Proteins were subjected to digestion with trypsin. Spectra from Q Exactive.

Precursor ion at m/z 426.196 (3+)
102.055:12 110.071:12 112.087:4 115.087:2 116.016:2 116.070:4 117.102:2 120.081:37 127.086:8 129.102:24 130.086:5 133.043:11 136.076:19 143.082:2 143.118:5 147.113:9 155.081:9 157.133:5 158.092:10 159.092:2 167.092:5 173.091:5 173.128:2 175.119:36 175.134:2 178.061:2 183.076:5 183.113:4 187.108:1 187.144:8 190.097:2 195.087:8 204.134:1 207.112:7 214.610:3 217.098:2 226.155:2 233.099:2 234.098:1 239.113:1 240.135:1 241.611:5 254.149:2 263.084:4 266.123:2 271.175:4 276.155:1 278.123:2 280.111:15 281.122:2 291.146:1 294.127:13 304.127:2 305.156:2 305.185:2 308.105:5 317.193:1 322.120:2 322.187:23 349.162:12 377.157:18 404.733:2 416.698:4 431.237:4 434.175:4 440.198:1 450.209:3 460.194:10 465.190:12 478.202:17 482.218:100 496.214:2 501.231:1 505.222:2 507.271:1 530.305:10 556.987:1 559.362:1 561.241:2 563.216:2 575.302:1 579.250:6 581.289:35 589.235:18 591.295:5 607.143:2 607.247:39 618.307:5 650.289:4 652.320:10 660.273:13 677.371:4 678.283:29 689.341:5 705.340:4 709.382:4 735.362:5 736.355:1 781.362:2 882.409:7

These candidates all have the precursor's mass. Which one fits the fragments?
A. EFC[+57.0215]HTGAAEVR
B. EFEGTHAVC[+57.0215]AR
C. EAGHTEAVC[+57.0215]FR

Option C, EAGHTEAVC[+57.0215]FR.

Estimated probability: 0.99
Ion assignments: 102.06: a1, 110.07: H immonium, 112.09: R-NH3 immonium, 120.08: F immonium, 133.04: C(cam) immonium, 158.09: y1-NH3, 167.09: internal GH-CO, 173.09: a2, 175.12: y1, 183.08: b2-H2O, 195.09: internal GH, 233.10: y3-NH3++, 239.11: internal HT, 241.61: y3++, 266.12: internal AGH, 280.11: internal C[+57.0215]F-CO, 291.15: y4++, 304.13: b6-H2O++, 305.16: y2-NH3, 308.11: internal C[+57.0215]F, 322.19: y2, 377.16: b4-H2O, 465.19: y3-NH3, 478.20: b9++, 482.22: y3, 496.21: b5, 501.23: y8-H2O++, 581.29: y4, 607.25: b6-H2O, 652.32: y5, 678.28: b7-H2O, 781.36: y6, 882.41: y7